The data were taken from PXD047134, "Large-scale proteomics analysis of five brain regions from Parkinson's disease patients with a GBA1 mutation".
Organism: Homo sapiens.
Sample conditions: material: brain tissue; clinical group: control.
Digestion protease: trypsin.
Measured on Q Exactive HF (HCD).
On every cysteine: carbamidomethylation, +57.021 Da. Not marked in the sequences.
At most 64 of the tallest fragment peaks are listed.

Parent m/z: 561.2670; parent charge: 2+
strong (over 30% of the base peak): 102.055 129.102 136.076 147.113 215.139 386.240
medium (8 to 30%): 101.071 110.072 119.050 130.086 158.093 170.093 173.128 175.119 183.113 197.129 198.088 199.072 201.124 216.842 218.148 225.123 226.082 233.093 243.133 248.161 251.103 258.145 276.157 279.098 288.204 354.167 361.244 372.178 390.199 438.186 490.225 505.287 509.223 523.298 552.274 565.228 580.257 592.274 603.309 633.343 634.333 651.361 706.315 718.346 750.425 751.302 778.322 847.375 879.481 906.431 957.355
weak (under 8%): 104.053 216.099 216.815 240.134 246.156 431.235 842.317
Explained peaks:
y1-H2O 129.10
y1 147.11
immonium E 102.06
y1-NH3 130.09
y6 706.32
a1 101.07
y2 276.16
y2-H2O 258.15
y5 592.27
b2-H2O 198.09
b2-NH3 199.07
y8 906.43
y3 390.20
immonium M 104.05
b2 216.10
Best hit: QSSINAMNEK
Estimated confidence: near certain
Molecular formula: C44H76N14O18S
Calculated monoisotopic mass: 1120.5183 Da
Precursor error: +1.0 ppm
Matched intensity: 25%
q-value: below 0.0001
Source protein: Dystonin (DST, Q03001)
Precursor neutral mass: 1120.519 Da
Likely co-fragmented peptide: YDDM(ox)AACMK/2 at m/z 560.71, with b2 279.10, y3 438.19, y4 509.22, y5 580.26, y7 842.32, y8 957.36